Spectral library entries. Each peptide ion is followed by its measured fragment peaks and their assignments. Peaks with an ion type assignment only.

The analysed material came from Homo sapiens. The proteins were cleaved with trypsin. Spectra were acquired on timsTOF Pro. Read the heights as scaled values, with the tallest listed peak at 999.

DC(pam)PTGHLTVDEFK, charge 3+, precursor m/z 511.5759
262.088 <258> "a2"
290.083 <111> "b2"
294.183 <228> "y2"
393.191 <293> "int. PTGH"
423.221 <87> "y3"
506.274 <173> "int. PTGHL"
521.232 <96> "y4-NH3"
538.254 <275> "y4"
573.794 <199> "y10++"
574.297 <251> "y10++ isotope"
637.324 <78> "y5"
738.365 <617> "y6"
851.459 <245> "y7"
988.510 <365> "y8"
1146.577 <156> "y10"
1225.622 <132> "y11-H2O"
1243.630 <999> "y11"
Reliability: very strong